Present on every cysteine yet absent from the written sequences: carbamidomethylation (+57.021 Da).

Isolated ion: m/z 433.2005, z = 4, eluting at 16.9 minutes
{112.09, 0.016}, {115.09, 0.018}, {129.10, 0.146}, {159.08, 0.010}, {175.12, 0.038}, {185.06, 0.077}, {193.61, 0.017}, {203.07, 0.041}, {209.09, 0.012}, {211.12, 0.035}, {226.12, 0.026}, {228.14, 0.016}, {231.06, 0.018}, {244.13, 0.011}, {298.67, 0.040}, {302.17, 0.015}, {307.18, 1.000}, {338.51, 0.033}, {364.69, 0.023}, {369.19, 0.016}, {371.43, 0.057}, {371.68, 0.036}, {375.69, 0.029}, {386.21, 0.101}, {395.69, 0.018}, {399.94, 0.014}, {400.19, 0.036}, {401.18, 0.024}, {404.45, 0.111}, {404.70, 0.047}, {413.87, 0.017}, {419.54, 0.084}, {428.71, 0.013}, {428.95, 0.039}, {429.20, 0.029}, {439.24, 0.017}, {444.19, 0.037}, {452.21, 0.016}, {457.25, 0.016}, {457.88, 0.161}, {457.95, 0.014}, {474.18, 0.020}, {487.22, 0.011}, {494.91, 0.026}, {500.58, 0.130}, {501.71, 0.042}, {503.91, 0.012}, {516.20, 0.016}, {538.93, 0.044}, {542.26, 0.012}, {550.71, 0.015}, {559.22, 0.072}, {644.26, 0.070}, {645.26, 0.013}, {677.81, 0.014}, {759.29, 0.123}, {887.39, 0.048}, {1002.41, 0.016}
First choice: DDKDQDREDARPNR [near certain, 99%]
Molecular formula: C66H108N26O29
Intensity explained: 70%
Backbone bonds with an ion: 9 of 13
Protein match: Cell surface A33 antigen (Gpa33, Q9JKA5)
Measured neutral mass: 1728.773 Da
Fragment matches: y5++ (307.18), y11+++ (457.88), y12+++ (500.58), y13++++ (404.45), y3 (386.21), y10+++ (419.54), b9++ (559.22), y13++++ isotope (404.70), y13+++ (538.93), b8++ (501.71), a2 (203.07), y5-NH3++ (298.67), prec-NH3++++ (428.95), y1 (175.12), y8+++ (338.51), y12++++ (375.69), internal DRE (401.18), y6++ (364.69), b4 (474.18), b2 (231.06), internal ARPN (439.24), y3++ (193.61), internal DRED (516.20), internal AR (228.14), R-NH3 immonium (112.09), b8 (1002.41), y3-NH3 (369.19), b9-NH3++ (550.71), y11-NH3++ (677.81), internal DK (244.13)

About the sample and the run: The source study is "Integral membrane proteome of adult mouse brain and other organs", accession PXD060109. Species of origin: Mus musculus. Conditions of this sample: genotype: wild type; material: intestine; extract: integral membrane fraction (carbonate-extracted); time: adult. Digestion was done with trypsin.